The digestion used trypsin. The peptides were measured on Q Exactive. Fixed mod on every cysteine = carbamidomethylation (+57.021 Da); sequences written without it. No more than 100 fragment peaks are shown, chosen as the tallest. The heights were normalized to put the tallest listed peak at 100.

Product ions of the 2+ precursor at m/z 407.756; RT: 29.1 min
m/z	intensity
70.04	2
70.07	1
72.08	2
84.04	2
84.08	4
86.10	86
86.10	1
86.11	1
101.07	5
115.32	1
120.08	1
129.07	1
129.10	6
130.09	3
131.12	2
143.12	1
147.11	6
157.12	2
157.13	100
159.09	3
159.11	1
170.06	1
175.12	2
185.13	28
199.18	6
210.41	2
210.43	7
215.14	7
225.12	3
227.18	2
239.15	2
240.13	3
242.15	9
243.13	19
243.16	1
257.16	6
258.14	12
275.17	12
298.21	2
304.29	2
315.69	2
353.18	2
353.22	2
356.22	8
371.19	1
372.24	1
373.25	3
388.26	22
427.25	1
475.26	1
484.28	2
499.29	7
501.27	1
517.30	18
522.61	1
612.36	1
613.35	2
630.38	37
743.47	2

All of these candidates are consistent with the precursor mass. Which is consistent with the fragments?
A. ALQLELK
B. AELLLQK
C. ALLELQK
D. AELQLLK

The answer is C. Compare the matched b and y ions: 6 for A, 6 for B, 11 for C and 3 for D.

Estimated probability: 99%
What each peak is: 84.04 imm. E-H2O, 84.08 imm. K-NH3, 86.10 imm. L/I, 101.07 imm. Q, 129.10 y1-H2O, 130.09 y1-NH3, 147.11 y1, 157.13 a2, 185.13 b2, 199.18 internal LL-CO, 215.14 internal LE-CO, 225.12 internal LE-H2O, 227.18 internal LL, 242.15 internal LQ, 243.13 internal LE, 257.16 y2-H2O, 258.14 y2-NH3, 275.17 y2, 298.21 b3, 315.69 y5++, 356.22 internal LLE, 372.24 y6++, 388.26 y3, 427.25 b4, 484.28 internal LELQ, 499.29 y4-H2O, 517.30 y4, 613.35 y5-NH3, 630.38 y5, 743.47 y6